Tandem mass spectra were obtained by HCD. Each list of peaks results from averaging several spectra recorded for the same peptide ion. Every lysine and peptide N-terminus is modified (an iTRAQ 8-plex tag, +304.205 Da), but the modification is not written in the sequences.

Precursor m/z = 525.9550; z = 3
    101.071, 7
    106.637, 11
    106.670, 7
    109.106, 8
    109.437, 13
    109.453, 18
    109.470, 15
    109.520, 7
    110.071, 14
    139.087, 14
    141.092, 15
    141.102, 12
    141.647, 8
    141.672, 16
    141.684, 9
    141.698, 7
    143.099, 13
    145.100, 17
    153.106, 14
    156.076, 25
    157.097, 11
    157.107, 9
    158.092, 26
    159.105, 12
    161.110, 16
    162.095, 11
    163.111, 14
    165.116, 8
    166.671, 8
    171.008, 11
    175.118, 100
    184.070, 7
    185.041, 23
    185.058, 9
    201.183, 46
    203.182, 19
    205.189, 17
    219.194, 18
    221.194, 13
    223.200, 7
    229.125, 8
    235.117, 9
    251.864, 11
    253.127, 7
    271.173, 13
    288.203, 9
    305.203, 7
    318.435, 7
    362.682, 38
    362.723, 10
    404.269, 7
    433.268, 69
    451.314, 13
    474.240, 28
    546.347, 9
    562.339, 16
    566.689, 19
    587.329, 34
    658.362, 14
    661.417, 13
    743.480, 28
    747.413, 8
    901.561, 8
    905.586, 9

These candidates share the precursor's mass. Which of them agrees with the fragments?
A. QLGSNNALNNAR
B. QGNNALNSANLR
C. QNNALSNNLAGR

QLGSNNALNNAR, listed as A.

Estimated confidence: firm, 99%
Ion assignments: {"175.118": "y1", "433.268": "b1", "587.329": "y5", "474.240": "y4", "158.092": "y1-NH3", "658.362": "y6", "546.347": "b2", "157.107": "y1-H2O", "229.125": "y2-NH3", "101.071": "immonium Q"}